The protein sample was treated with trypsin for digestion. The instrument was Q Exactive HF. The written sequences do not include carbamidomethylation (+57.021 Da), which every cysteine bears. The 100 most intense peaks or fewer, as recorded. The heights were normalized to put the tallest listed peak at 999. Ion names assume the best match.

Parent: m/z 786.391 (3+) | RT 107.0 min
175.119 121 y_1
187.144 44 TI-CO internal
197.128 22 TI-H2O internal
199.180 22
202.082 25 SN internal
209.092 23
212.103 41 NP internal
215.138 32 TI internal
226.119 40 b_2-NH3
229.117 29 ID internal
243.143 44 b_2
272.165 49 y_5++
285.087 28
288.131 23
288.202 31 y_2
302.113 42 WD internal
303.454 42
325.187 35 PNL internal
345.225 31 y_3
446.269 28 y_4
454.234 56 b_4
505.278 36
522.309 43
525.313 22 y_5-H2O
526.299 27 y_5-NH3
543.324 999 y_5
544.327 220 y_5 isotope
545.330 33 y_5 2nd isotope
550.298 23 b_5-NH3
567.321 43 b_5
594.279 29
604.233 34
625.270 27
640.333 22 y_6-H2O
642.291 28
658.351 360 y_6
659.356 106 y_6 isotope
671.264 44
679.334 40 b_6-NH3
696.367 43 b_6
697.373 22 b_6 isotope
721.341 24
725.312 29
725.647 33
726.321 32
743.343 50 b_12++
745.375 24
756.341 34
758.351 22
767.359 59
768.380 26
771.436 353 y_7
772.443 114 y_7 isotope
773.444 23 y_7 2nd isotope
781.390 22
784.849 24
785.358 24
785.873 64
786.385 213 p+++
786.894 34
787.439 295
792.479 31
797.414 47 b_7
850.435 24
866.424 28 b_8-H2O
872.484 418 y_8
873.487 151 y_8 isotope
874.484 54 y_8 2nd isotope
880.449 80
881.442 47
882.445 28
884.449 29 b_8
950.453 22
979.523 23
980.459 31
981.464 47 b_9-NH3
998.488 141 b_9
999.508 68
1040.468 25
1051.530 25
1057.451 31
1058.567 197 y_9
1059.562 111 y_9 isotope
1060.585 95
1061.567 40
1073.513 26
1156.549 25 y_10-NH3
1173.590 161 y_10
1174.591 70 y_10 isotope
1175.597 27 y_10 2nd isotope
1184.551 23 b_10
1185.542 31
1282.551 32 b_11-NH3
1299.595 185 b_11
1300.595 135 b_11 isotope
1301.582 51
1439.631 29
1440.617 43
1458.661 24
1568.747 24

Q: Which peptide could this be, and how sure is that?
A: KNPNLETSNWDWTIDPTGLR (high, 99%)